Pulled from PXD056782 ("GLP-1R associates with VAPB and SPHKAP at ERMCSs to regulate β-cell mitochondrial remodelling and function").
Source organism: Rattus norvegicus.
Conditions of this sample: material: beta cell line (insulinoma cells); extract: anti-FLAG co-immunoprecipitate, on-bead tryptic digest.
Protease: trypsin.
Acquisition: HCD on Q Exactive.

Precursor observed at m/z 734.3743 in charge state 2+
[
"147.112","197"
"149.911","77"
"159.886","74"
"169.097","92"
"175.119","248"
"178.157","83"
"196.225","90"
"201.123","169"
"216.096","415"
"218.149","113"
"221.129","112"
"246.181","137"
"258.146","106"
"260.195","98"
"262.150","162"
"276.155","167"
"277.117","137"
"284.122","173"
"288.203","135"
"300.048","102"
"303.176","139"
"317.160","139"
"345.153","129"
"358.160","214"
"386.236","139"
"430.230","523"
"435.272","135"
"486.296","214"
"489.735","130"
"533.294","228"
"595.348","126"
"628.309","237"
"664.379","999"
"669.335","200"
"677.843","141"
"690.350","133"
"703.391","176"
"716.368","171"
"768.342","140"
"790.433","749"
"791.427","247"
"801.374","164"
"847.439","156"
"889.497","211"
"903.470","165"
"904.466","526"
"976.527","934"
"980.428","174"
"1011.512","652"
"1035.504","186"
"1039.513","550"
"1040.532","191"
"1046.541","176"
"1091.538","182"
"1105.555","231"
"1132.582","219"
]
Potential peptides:
* GGTFESVSGIKEEK (prob. 0.90)
Elemental formula: C63H102N16O24
Monoisotopic mass: 1466.7253 Da
Backbone bonds with an ion: 9 of 13
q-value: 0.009
Observed mass: 1466.734 Da
Order not shown by the fragments: G1-T3, G9-I10, K11-E12
What each peak is: 976.527 = y9 | 790.433 = y7 | 216.096 = b3 | 1105.555 = y10 | 533.294 = y4 | 889.497 = y8 | 147.112 = y1 | 703.391 = y6 | 276.155 = y2 | 386.236 = internal SGIK | 345.153 = b4-H2O | 258.146 = y2-H2O